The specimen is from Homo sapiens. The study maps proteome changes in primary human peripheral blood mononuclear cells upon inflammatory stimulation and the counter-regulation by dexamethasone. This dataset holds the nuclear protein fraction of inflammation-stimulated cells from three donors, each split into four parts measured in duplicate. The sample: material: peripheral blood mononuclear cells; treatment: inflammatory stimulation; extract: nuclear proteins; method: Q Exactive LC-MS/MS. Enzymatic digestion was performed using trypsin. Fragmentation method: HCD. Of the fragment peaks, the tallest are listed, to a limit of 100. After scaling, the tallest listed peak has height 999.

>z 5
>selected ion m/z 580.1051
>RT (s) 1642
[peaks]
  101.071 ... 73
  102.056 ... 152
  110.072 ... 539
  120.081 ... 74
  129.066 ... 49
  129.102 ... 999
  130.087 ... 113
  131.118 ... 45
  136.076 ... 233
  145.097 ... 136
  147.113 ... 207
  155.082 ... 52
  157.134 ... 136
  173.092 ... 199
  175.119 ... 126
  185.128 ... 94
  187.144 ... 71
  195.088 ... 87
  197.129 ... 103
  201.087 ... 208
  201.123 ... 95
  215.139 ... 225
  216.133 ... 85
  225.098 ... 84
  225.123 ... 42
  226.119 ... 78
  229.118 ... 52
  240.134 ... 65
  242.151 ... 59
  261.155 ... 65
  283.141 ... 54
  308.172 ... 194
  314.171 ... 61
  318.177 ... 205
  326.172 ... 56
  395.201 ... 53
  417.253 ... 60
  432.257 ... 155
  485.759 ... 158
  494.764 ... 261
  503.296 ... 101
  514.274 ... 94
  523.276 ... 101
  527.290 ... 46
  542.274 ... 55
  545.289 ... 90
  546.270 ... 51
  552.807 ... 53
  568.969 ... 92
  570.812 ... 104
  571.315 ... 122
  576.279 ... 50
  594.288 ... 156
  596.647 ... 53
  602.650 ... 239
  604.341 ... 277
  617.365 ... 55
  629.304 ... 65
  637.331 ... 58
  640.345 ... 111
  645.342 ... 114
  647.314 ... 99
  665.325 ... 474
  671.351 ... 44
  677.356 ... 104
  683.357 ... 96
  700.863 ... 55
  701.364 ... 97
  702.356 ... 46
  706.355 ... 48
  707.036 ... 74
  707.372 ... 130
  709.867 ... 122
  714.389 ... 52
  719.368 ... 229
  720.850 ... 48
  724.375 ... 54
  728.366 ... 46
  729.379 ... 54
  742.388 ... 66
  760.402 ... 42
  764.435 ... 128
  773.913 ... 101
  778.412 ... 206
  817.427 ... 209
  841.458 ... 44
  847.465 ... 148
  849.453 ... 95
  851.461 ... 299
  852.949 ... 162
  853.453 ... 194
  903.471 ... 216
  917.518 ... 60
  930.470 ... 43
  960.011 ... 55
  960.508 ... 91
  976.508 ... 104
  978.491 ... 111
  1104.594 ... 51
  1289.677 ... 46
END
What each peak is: 101.071 (imm Q), 102.056 (imm E), 136.076 (imm Y), 175.119 (y1), 242.151 (GAL internal), 314.171 (LAE internal), 326.172 (y9³⁺), 432.257 (y4), 503.296 (y5), 545.289 (y15³⁺), 552.807 (y10²⁺), 568.969 (y16³⁺), 576.279 (b6-H2O), 594.288 (b6), 602.650 (y17³⁺), 604.341 (y6), 637.331 (a7), 640.345 (y18³⁺), 645.342 (y12²⁺), 647.314 (b7-H2O), 665.325 (b7), 683.357 (y19³⁺), 700.863 (y13-H2O²⁺), 701.364 (y7-H2O), 707.036 (y20³⁺), 707.372 (y20³⁺ iso1), 709.867 (y13²⁺), 719.368 (y7), 760.402 (b8-H2O), 773.913 (y14²⁺), 778.412 (b8), 817.427 (y15²⁺), 847.465 (y8), 849.453 (b9), 852.949 (y16²⁺), 853.453 (y16²⁺ iso1), 903.471 (y17²⁺), 960.011 (y18²⁺), 960.508 (y18²⁺ iso1), 976.508 (y9), 978.491 (b10), 1104.594 (y10), 1289.677 (y12)
Potential peptides:
1. KTGSYGALAEITASKEGQKEKDTAGVTR (99%)
Modifications: none
Chemical formula: C122H206N36O45
Theoretical neutral mass: 2895.4938 Da
Matched intensity: 45%
Source protein: Protein phosphatase 1 regulatory subunit 12A (PPP1R12A, O14974)
Position in protein: 442-469
Taxon: Homo sapiens
Observed mass: 2895.489 Da